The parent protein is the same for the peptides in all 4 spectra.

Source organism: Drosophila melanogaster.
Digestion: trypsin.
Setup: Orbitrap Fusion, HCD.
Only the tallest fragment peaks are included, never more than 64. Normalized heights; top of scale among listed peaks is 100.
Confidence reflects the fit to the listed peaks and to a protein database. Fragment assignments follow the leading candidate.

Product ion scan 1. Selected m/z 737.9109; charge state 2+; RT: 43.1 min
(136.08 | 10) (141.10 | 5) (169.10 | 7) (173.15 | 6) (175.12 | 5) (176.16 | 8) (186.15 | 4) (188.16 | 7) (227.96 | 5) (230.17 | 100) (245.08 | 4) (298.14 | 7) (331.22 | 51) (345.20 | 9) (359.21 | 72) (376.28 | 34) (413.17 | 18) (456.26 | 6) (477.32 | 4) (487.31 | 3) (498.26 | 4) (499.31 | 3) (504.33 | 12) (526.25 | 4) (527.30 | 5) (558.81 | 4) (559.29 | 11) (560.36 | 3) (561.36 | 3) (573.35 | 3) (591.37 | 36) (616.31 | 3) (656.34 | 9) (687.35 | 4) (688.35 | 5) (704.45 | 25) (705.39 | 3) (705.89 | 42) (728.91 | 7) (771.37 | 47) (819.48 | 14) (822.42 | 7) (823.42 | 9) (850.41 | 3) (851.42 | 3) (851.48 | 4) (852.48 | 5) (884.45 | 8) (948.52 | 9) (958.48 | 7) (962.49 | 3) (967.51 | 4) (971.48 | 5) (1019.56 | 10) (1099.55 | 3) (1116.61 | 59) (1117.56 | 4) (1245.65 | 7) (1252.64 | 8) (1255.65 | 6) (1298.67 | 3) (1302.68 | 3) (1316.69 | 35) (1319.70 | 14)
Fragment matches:
whole tag	230.17
b1	359.21
y8	1116.61
a1	331.22
b5	771.37
y3	591.37
y1	376.28
y4	704.45
internal PAED	413.17
y5	819.48
y2	504.33
y7	1019.56
b4	656.34
y6	948.52
b6	884.45
internal PA	169.10
internal PAE	298.14
precursor-H2O++	728.91
b2	456.26
internal PA-CO	141.10
b3	527.30
b7	971.48
internal PAEDI	526.25
y8++	558.81
internal ED	245.08
b8	1099.55
y2-NH3	487.31
y3-H2O	573.35
a3	499.31
Best candidate: [+229.1629]-EPAEDISQK[+229.1629] - 0.99

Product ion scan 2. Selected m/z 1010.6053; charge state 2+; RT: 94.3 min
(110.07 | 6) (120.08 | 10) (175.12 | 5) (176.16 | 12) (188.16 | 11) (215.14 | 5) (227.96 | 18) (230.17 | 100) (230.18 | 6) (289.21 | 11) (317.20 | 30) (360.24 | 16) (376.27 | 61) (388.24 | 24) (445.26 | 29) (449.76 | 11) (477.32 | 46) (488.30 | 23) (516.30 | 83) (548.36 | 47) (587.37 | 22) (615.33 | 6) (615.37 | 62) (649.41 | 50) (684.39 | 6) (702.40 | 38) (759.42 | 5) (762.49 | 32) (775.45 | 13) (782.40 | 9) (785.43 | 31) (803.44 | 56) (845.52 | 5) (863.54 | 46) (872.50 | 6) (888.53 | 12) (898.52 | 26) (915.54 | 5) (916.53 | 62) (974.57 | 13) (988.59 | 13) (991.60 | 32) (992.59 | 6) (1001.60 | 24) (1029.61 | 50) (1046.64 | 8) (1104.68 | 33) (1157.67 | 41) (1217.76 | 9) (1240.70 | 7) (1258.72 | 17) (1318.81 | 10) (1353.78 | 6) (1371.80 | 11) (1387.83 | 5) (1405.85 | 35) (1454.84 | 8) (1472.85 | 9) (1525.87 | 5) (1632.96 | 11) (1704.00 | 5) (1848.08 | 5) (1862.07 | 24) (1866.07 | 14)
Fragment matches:
whole tag	230.17
b4	516.30
b8	916.53
b5	615.37
y1	376.27
b7	803.44
y4	649.41
b9	1029.61
y3	548.36
y6	863.54
y2	477.32
b10	1157.67
b6	702.40
y11	1405.85
y8	1104.68
y5	762.49
y7	991.60
b7-H2O	785.43
b1	317.20
b3	445.26
b8-H2O	898.52
precursor-H2O++	1001.60
b2	388.24
a4	488.30
a5	587.37
b11	1258.72
a2	360.24
y7-NH3	974.57
a7	775.45
a8	888.53
y14	1632.96
a1	289.21
b12	1371.80
y10	1318.81
y9	1217.76
b13	1472.85
b13-H2O	1454.84
b11-H2O	1240.70
b12-H2O	1353.78
b6-H2O	684.39
internal TL	215.14
b14-H2O	1525.87
y15	1704.00
y6-H2O	845.52
y11-H2O	1387.83
Best candidate: [+229.1629]-SAGAVSTLLQTLTATK[+229.1629] - 0.99

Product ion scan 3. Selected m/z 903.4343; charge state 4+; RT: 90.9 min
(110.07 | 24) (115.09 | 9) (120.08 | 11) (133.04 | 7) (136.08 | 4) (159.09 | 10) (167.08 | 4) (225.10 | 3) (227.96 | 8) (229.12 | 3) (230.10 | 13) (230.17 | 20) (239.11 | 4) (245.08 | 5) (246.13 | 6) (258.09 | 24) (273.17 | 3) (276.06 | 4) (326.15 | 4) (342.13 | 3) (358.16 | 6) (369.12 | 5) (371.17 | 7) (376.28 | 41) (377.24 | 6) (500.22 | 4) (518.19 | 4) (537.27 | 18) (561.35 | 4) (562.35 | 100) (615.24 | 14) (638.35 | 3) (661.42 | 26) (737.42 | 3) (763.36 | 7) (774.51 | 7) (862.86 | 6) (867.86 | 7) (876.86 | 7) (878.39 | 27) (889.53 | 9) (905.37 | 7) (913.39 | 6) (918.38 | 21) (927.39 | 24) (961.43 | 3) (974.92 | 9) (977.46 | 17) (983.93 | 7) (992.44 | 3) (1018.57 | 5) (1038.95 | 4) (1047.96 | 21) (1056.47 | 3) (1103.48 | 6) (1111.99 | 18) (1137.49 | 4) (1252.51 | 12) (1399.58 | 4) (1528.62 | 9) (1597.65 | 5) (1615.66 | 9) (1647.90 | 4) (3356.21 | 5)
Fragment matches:
y2	562.35
y1	376.28
b5	878.39
y3	661.42
imm. H	110.07
b13++	927.39
internal C[+57.0215]P	258.09
b15++	1047.96
b13-H2O++	918.38
whole tag	230.17
b2	537.27
b16++	1111.99
b6	977.46
internal PC[+57.0215]IED	615.24
internal C[+57.0215]P-CO	230.10
b8	1252.51
imm. F	120.08
imm. W	159.09
b10	1528.62
b14-H2O++	974.92
y5	889.53
b11	1615.66
y4	774.51
imm. C(cam)	133.04
internal PC[+57.0215]I	371.17
b4	763.36
b12-H2O++	867.86
b14++	983.93
b12++	876.86
internal IED	358.16
b1	377.24
b16-NH3++	1103.48
b11-H2O	1597.65
y6	1018.57
internal ED	245.08
internal C[+57.0215]D	276.06
b7	1137.49
b15-H2O++	1038.95
internal PC[+57.0215]IE	500.22
b9	1399.58
internal SHT	326.15
internal HT	239.11
internal C[+57.0215]IED	518.19
internal PED	342.13
internal DL	229.12
internal SH	225.10
y2-NH3++	273.17
Best candidate: [+229.1629]-FC[+57.0215]PEDVC[+57.0215]DFESHTIQQPC[+57.0215]IEDLVWK[+229.1629] - 0.99

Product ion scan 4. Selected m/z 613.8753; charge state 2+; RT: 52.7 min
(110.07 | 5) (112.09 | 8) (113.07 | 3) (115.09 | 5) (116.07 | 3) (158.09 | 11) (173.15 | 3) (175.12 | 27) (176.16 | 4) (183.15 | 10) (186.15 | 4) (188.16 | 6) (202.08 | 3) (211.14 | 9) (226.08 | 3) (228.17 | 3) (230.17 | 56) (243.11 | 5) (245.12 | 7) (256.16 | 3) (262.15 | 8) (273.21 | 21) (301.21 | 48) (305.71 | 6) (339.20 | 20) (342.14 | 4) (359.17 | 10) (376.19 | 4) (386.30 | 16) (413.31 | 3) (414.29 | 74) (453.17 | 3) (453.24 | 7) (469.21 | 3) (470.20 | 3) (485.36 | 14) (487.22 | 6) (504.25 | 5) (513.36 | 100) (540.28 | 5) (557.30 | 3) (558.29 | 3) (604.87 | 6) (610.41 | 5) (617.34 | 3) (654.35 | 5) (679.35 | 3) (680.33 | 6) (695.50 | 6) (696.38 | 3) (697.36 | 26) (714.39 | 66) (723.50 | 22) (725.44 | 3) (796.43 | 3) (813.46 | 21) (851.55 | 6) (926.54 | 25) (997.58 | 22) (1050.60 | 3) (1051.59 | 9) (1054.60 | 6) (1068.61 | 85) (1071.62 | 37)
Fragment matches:
b3	513.36
b2	414.29
y6	714.39
whole tag	230.17
b1	301.21
y1	175.12
y6-NH3	697.36
y8	926.54
b5	723.50
y7	813.46
a1	273.21
internal PLQ	339.20
a2	386.30
a3	485.36
y1-NH3	158.09
y3-NH3	359.17
internal PL-CO	183.15
internal PL	211.14
imm. R-NH3	112.09
y2	262.15
y2-NH3	245.12
internal PLQN	453.24
y4-NH3	487.22
b6	851.55
a5	695.50
precursor-H2O++	604.87
y4	504.25
internal PLQNS	540.28
internal QN	243.11
b4	610.41
y3	376.19
y6-H2O	696.38
y5	617.34
internal NS	202.08
y7-NH3	796.43
Best candidate: [+229.1629]-ALVPLQNSR - 0.99

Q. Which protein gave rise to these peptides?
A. CAP, isoform R (CAP, Q966V0).